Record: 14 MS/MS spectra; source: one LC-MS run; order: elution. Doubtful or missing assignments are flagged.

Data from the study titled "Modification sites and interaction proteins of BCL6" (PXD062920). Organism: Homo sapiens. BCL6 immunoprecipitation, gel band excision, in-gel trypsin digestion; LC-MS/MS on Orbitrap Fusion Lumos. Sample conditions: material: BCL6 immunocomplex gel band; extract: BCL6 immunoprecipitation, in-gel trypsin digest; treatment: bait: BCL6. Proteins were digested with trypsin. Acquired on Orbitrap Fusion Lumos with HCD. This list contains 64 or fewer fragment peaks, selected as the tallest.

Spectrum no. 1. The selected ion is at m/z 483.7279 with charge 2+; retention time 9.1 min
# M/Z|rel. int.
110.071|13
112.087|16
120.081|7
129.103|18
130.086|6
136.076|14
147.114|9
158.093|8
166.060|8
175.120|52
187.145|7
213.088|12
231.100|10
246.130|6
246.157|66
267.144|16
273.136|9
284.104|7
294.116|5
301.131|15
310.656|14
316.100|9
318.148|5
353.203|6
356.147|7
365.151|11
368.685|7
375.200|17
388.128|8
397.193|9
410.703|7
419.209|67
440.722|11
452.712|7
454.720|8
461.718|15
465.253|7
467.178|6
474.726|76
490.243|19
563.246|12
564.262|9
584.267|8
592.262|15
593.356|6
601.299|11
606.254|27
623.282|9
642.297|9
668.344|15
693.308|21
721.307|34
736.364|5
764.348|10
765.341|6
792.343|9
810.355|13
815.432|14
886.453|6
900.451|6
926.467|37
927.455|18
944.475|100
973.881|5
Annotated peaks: 474.726 precursor-H2O 2+, 419.209 y7 2+, 246.157 y2, 175.120 y1, 721.307 b6, 606.254 y5-NH3, 693.308 a6, 375.200 y3, 112.087 imm. R-NH3, 592.262 b5, 213.088 b2-H2O, 764.348 a7, 231.100 b2, 623.282 y5, 792.343 b7, 158.093 y1-NH3, 368.685 y6 2+, 736.364 y6
Leading candidate: ETIPEEAR, carrying a sodium ion in place of a proton (+21.982 Da) at an undetermined site
Probability correct: 0.90
Species: Homo sapiens

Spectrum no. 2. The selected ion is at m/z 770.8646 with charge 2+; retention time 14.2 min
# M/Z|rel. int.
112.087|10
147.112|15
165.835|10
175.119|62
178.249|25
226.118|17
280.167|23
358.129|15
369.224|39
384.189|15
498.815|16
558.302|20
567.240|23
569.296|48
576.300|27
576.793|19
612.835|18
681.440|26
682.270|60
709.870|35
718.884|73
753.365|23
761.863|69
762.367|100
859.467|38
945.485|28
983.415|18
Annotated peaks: 762.367 precursor-H2O 2+ iso1, 761.863 precursor-H2O 2+, 175.119 y1, 682.270 b7, 859.467 y8, 567.240 b6, 558.302 y5, 384.189 internal PQAS, 112.087 imm. R-NH3
Leading candidate: LSASGEDSTIPQASR + a sodium ion in place of a proton (+21.982 Da) (site open)
Probability correct: 0.40

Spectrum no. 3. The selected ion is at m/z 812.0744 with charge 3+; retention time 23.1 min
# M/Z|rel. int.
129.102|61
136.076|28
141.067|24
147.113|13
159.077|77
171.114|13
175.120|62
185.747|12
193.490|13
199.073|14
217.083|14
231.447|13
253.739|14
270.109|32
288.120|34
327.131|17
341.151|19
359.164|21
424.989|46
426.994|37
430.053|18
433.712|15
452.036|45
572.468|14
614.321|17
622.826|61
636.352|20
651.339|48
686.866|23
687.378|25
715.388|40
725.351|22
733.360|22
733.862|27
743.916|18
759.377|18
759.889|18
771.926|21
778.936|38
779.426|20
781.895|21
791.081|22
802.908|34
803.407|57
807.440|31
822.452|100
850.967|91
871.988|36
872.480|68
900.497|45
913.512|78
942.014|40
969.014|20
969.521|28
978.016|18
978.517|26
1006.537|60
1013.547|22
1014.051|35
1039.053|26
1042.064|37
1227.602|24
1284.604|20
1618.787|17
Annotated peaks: 850.967 y14 2+, 159.077 b2, 175.120 y1, 622.826 y10 2+, 900.497 y15 2+, 715.388 y11 2+, 288.120 b3, 270.109 b3-H2O, 807.440 y13 2+, 1227.602 y10-NH3, 141.067 b2-H2O, 359.164 y3-NH3, 771.926 y12 2+, 636.352 y5, 341.151 b4-H2O, 614.321 y10-NH3 2+
Leading candidate: ASEAEM[+15.9949]VSAIK[+57.0215]PPREEFLNSR
Probability correct: 0.30
Close rivals: ASEAEM[+15.9949]VSAIKPPRE[+57.0215]EFLNSR 0.20; ASEAEM[+15.9949]VSAIKPPREE[+57.0215]FLNSR 0.20
The fragments leave the site open.

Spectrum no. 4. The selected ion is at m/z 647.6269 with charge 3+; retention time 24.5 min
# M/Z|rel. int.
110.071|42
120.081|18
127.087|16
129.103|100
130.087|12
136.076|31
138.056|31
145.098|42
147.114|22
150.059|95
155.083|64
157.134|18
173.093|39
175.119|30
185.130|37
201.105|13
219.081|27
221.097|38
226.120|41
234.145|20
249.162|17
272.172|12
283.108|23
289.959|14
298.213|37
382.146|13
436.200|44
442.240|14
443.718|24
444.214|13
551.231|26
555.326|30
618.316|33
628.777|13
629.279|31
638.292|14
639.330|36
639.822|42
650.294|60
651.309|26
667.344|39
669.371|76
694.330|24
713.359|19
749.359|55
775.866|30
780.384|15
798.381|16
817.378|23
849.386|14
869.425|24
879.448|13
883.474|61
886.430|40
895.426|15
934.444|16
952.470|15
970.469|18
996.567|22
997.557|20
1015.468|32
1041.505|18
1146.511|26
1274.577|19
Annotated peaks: 155.083 b2-H2O, 650.294 y5, 749.359 y6, 436.200 y3, 110.071 imm. H, 145.098 a2, 226.120 b3-H2O, 886.430 y7, 173.093 b2, 1015.468 y8, 136.076 imm. Y, 629.279 y10-NH3 2+, 175.119 y1, 775.866 y12 2+, 1146.511 y9, 551.231 y4, 694.330 y11 2+, 443.718 y7 2+, 817.378 y13-CH4SO 2+, 1274.577 y10, 849.386 y13 2+, 628.777 y10-H2O 2+, 382.146 internal AM[+15.9949]Y
Leading candidate: ATAM[+15.9949]YLQMEHVVDTC[+57.0215]R
Probability correct: 0.99
Bonds covered: 13 of 15; Species: Homo sapiens

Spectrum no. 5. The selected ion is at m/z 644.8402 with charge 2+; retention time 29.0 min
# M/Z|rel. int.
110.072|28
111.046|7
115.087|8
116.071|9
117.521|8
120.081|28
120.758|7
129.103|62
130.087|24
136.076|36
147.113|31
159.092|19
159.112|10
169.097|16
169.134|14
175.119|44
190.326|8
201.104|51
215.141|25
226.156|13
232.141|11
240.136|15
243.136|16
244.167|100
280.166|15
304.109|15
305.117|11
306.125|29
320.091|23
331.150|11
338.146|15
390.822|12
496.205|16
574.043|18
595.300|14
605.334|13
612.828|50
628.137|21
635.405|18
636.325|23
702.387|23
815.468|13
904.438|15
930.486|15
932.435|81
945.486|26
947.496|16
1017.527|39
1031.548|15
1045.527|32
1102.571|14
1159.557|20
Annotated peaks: 244.167 y2, 932.435 b9, 129.103 y1-H2O, 1017.527 a10, 1045.527 b10, 147.113 y1, 130.087 y1-NH3, 636.325 precursor-NH3 2+, 702.387 y6, 169.097 b2-H2O, 240.136 b3-H2O, 1031.548 y9, 904.438 a9, 930.486 y8, 595.300 y11 2+, 1102.571 y10, 815.468 y7, 605.334 y5, 226.156 y2-H2O, 159.112 a2
Leading candidate: VSATDLPPELPK with a sodium ion in place of a proton (+21.982 Da) (unlocalised)
Probability correct: 0.90
Species: Homo sapiens

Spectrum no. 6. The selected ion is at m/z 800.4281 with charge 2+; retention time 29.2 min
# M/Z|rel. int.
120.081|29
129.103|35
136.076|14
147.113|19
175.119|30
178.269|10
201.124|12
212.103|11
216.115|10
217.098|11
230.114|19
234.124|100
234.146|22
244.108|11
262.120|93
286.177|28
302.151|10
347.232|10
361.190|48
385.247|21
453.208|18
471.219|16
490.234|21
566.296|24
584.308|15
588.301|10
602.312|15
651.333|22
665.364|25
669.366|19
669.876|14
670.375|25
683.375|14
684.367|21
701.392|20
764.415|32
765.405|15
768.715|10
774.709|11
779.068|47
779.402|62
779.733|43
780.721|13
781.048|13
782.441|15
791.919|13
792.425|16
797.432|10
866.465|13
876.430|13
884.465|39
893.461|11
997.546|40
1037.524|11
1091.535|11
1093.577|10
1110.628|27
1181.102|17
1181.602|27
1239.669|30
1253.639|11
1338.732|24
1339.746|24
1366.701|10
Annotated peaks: 234.124 a2, 262.120 b2, 361.190 b3, 997.546 y8, 884.465 y7, 129.103 y1-H2O, 1239.669 y10, 120.081 imm. F, 1110.628 y9, 1339.746 y11 iso1, 1338.732 y11, 234.146 y2, 490.234 b4, 147.113 y1, 792.425 precursor-NH3 2+ iso1, 669.876 y11 2+, 866.465 y7-H2O, 791.919 precursor-NH3 2+, 201.124 internal IS, 1253.639 b10, 244.108 b2-H2O, 797.432 y6, 1366.701 b11, 347.232 y3
Leading candidate: NFVELISH[+57.0215]QQLSK
Probability correct: 0.70

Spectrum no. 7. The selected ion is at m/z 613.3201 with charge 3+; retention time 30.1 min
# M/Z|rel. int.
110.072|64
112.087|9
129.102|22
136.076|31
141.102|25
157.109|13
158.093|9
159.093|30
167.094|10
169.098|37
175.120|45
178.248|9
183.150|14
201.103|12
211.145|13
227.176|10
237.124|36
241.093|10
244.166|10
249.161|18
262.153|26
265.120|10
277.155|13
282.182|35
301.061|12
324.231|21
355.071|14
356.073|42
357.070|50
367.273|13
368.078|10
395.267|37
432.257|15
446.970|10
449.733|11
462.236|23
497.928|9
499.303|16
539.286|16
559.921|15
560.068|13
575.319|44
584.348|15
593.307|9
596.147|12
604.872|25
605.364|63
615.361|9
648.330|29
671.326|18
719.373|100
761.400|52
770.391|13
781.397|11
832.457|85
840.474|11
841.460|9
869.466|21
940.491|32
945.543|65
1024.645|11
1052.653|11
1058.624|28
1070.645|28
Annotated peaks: 110.072 imm. H, 761.400 y6, 175.120 y1, 575.319 y5, 940.491 b8, 136.076 imm. Y, 159.093 imm. W, 262.153 y2, 462.236 y4, 869.466 b7, 249.161 a2, 671.326 b5, 539.286 b9 2+, 277.155 b2, 157.109 y1-H2O, 770.391 b6, 449.733 y7 2+, 781.397 y13 2+, 112.087 imm. R-NH3, 158.093 y1-NH3, 841.460 a7
Leading candidate: LYAH[+57.0215]EVVAHWIAESR
Probability correct: 0.25
Close rivals: LYAHE[+57.0215]VVAHWIAESR 0.15
The fragments leave the site open.

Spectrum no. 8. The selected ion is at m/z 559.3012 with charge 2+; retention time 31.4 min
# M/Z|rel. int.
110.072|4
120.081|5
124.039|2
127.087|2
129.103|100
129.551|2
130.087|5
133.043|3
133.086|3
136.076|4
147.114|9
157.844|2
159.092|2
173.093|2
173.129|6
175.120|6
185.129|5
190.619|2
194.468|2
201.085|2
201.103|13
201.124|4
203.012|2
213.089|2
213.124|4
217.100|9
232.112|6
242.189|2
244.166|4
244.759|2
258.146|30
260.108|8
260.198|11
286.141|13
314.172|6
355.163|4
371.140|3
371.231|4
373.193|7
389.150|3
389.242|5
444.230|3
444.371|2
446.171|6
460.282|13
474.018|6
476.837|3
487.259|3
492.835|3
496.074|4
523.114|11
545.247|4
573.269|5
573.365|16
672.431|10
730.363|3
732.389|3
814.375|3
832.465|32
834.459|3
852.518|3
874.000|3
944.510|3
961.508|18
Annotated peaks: 129.103 a1, 832.465 y7, 258.146 a2, 961.508 y8, 573.365 y5, 286.141 b2, 460.282 y4, 260.198 y2, 672.431 y6, 147.114 y1, 260.108 internal C[+57.0215]V, 373.193 internal C[+57.0215]VL, 446.171 b3, 314.172 internal LAE, 232.112 internal C[+57.0215]V-CO, 389.242 y3, 185.129 internal LA, 130.087 y1-NH3, 371.231 y3-H2O, 545.247 b4, 133.043 imm. C(cam), 389.150 internal EC[+57.0215]V, 444.230 internal C[+57.0215]VLA, 371.140 internal EC[+57.0215]V-H2O, 242.189 y2-H2O
Leading candidate: [+57.0215]-VEC[+57.0215]VLAELK
Probability correct: 0.85
Bonds covered: 8 of 8; Species: Homo sapiens

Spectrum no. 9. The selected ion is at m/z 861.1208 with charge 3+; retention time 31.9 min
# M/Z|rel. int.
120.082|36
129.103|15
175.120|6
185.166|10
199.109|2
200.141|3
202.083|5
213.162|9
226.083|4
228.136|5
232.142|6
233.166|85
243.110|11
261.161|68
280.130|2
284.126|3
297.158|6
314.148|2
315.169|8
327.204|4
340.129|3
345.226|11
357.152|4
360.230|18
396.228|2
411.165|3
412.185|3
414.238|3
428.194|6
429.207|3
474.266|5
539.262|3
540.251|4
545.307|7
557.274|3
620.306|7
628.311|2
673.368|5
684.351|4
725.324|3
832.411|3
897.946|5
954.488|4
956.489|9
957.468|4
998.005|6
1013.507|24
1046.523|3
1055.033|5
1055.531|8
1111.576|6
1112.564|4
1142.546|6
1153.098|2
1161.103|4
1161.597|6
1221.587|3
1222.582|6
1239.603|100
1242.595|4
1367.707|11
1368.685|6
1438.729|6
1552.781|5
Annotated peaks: 1239.603 y11, 233.166 a2, 261.161 b2, 120.082 imm. F, 1013.507 y9, 360.230 b3, 243.110 internal NQ, 345.226 y3, 1367.707 y12, 185.166 internal IV-CO, 213.162 internal IV, 956.489 y8, 315.169 internal LNS, 1055.531 y19 2+ iso1, 545.307 y5, 620.306 y11 2+, 1222.582 y11-NH3, 232.142 y2, 297.158 internal LNS-H2O, 998.005 y18 2+, 1142.546 y10, 175.120 y1, 1161.597 y21 2+ iso1, 1438.729 y13, 1111.576 y20 2+, 428.194 internal NQNA, 202.083 internal NS, 474.266 y4, 1055.033 y19 2+, 228.136 internal LN, 673.368 y6, 1552.781 y14, 897.946 y16 2+, 357.152 internal NQN, 954.488 y17 2+, 684.351 y12 2+, 327.204 internal VLN, 1161.103 y21 2+, 832.411 y15-NH3 2+, 412.185 internal PE[+57.0215]Q, 1221.587 y11-H2O, 284.126 internal PE[+57.0215], 414.238 internal VLNS, 200.141 internal AK, 314.148 internal QNA
Leading candidate: FIVLNSLNQNAKPEGPE[+57.0215]QAELGR
Probability correct: 0.75

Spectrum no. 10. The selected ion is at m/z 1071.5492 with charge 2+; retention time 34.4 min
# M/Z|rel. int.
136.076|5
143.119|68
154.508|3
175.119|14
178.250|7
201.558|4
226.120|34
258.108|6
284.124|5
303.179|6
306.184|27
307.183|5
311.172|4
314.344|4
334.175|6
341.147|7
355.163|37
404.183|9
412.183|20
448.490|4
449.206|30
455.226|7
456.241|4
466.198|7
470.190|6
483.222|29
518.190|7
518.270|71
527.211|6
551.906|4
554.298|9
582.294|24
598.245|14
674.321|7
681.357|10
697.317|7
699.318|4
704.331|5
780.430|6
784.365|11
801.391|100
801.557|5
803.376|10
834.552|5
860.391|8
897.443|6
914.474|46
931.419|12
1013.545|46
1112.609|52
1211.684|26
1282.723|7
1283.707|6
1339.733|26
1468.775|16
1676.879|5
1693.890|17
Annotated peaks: 801.391 y7, 518.270 y4, 143.119 a1, 1112.609 y10, 914.474 y8, 1013.545 y9, 355.163 internal PQE, 226.120 internal PQ, 449.206 b3, 483.222 internal PQEGA, 306.184 a2, 1339.733 y13, 1211.684 y11, 582.294 internal PQEGAV, 412.183 internal PQEG, 1693.890 y16, 1468.775 y14, 175.119 y1, 931.419 b8, 784.365 y7-NH3, 860.391 b7, 674.321 b5, 341.147 internal DPQ, 1282.723 y12, 258.108 internal QE, 334.175 b2, 897.443 y8-NH3, 470.190 internal DPQE, 303.179 y2, 136.076 imm. Y, 1676.879 y16-NH3, 704.331 y6, 284.124 internal PAD
Leading candidate: [+57.0215]-IYDPQEGAVVVLPADSQQR
Probability correct: 0.70

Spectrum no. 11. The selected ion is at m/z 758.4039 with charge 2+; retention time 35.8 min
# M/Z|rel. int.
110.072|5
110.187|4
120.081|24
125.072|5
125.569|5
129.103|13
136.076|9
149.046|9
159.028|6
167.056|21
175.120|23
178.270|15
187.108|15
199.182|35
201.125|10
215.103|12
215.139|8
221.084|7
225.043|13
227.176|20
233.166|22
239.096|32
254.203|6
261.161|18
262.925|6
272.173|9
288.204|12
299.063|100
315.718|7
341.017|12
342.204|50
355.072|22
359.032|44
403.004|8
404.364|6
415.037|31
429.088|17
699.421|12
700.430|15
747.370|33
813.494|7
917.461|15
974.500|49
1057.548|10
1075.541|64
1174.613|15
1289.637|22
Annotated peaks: 1075.541 y10, 342.204 b3, 974.500 y9, 199.182 a2, 747.370 y6, 175.120 y1, 1289.637 y12, 227.176 b2, 1174.613 y11, 288.204 y2
Leading candidate: LLDVTGGLGTDE[+57.0215]LR
Probability correct: 0.40
Close rivals: LLDVTGGLGTD[+57.0215]ELR 0.35
The fragments leave the site open.

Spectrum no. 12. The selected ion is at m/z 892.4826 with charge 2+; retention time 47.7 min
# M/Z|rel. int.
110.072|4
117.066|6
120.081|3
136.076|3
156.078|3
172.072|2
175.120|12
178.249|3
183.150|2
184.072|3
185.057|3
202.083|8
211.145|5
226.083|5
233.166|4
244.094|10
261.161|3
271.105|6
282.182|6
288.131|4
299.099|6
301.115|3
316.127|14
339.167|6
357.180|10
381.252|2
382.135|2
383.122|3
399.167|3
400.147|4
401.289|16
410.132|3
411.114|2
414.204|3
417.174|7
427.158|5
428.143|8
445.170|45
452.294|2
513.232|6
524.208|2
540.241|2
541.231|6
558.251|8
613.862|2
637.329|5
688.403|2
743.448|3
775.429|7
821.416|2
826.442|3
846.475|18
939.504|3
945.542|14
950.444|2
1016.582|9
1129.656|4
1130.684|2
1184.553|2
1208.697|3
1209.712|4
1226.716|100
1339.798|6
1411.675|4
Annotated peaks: 1226.716 y12, 445.170 b4, 846.475 y8, 401.289 y3, 316.127 b3, 945.542 y9, 175.120 y1, 244.094 internal NE, 357.180 internal NEL, 1016.582 y10, 202.083 b2, 558.251 b5, 428.143 b4-NH3, 775.429 y7, 417.174 a4, 282.182 internal PLA, 117.066 a1, 541.231 b5-NH3, 1339.798 y13, 339.167 internal NEL-H2O, 299.099 b3-NH3, 427.158 b4-H2O, 211.145 internal LP, 226.083 internal NE-H2O, 1129.656 y11, 288.131 a3, 1208.697 y12-H2O, 184.072 b2-H2O, 301.115 internal GNE, 414.204 internal GNEL, 381.252 internal PLAV, 613.862 y12 2+, 688.403 y6, 821.416 b8-H2O, 540.241 b5-H2O, 172.072 internal GN, 183.150 internal LP-CO
Leading candidate: [+57.0215]-SGNELPLAVASTADLIR
Probability correct: 0.60

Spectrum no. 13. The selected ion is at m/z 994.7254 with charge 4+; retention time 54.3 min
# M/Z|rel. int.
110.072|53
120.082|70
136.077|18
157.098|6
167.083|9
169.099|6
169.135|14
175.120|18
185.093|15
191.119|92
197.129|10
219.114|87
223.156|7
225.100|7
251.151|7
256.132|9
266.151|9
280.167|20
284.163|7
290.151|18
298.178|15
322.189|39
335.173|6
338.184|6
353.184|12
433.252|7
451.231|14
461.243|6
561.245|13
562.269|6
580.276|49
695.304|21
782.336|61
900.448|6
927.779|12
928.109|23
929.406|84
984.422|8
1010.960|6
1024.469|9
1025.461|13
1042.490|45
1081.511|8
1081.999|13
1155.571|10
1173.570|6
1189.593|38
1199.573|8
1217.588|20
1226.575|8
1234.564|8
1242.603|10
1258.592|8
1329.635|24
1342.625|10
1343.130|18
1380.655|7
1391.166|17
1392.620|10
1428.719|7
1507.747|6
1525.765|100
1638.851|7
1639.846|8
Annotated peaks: nothing assigned
Leading candidate: not identified

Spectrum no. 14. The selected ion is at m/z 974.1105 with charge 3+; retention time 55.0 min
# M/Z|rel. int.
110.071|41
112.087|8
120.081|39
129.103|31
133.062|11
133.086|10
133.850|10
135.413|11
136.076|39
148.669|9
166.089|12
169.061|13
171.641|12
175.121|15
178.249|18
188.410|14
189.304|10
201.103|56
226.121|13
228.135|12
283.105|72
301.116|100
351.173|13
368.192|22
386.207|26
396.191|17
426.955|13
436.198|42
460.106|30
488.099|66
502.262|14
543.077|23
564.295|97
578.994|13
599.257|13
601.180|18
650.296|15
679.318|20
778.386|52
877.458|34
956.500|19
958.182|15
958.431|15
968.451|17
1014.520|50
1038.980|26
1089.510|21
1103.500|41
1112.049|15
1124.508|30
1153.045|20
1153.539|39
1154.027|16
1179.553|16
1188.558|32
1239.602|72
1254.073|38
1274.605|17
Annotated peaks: 301.116 b3, 564.295 y4, 283.105 b3-H2O, 778.386 y6, 1014.520 y8, 1103.500 y18 2+, 110.071 imm. H, 1153.539 y19 2+ iso1, 136.076 imm. Y, 1254.073 y21 2+, 877.458 y7, 1188.558 y20 2+, 129.103 y1-H2O, 1089.510 b11, 1153.045 y19 2+, 679.318 y5, 968.451 precursor-NH3 3+, 396.191 b4-H2O, 1179.553 y20-H2O 2+, 599.257 b6-NH3, 169.061 b2-H2O, 228.135 internal NI, 112.087 imm. R-NH3
Leading candidate: EGNIMAVMATAMYLQMEHVVDTC[+57.0215]RK with a sodium ion in place of a proton (+21.982 Da) (unlocalised)
Probability correct: 0.40